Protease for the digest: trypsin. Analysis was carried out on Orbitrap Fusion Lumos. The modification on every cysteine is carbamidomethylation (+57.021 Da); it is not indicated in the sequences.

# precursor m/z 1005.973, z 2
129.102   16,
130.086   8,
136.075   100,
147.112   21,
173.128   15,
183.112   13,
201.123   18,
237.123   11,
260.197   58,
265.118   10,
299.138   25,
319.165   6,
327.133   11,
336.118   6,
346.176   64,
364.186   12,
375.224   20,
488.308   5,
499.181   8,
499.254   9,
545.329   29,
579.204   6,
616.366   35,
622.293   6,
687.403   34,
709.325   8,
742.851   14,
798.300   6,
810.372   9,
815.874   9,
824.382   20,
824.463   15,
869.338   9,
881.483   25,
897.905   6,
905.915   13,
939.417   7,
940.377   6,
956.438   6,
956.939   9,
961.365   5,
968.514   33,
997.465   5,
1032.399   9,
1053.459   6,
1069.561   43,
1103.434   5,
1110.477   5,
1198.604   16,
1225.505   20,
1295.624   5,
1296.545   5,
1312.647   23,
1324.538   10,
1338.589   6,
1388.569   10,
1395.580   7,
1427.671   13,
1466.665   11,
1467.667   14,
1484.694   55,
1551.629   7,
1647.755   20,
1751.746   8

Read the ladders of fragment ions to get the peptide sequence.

Precursor (2+) at m/z 1005.973: neutral mass 2009.931 Da.

Series: y; read from: C-terminus; start: water plus a proton (19.018):
y1 147.112: +128.094 = K
y2 260.197: +113.085 = L/I
y3 375.224: +115.027 = D
y4 488.308: +113.084 = L/I
y5 545.329: +57.021 = G
y6 616.366: +71.037 = A
y7 687.403: +71.037 = A
y8 824.463: +137.060 = H
y9 881.483: +57.020 = G
y10 968.514: +87.031 = S
y11 1069.561: +101.047 = T
y12 1198.604: +129.043 = E
y13 1312.647: +114.043 = N
y14 1427.671: +115.024 = D
y15 1484.694: +57.023 = G
y16 1647.755: +163.061 = Y
MH+ minus the last y ion: 363.18 = residues not identified by this step

Stepping through the b ions from the N-terminus, beginning from a proton (1.007):
b2 201.123: +200.116 = a gap (could be L/I + S, or T + V, in either order)
b3 364.186: +163.063 = Y
b 1324.538: +960.352 = residues not identified by this step
b 1395.580: +71.042 = A
b 1751.746: +356.166 = residues not identified by this step
Last b ion to MH+ minus water: 241.18 = a gap (could be K + L/I, in either order)

So far the sequence reads <200.116>YYGDNETSGHAAGLDLK, with masses in place of the unread parts. Any L could be I.

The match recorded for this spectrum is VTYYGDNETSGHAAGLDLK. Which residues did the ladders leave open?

200.116 Da is VT, whose residues add up to 200.116.
Whole peptide: calculated 2009.933 Da, measured 2009.931.

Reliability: 0.99
Peak annotations: 129.102: y1-H2O, 130.086: y1-NH3, 136.075: imm. Y, 147.112: y1, 173.128: a2, 183.112: b2-H2O, 201.123: b2, 237.123: internal TY-CO, 260.197: y2, 265.118: internal TY, 299.138: internal YY-CO, 327.133: internal YY, 336.118: internal YGD, 346.176: b3-H2O, 364.186: b3, 375.224: y3, 488.308: y4, 499.181: internal YYGD, 545.329: y5, 616.366: y6, 687.403: y7, 742.851: y15²⁺, 815.874: y16-NH3²⁺, 824.382: y16²⁺, 824.463: y8, 881.483: y9, 905.915: y17²⁺, 956.438: y18²⁺, 956.939: y18²⁺+i, 968.514: y10, 997.465: prec-NH3²⁺, 1069.561: y11, 1198.604: y12, 1295.624: y13-NH3, 1296.545: a12, 1312.647: y13, 1324.538: b12, 1395.580: b13, 1427.671: y14, 1467.667: y15-NH3, 1484.694: y15, 1647.755: y16, 1751.746: b17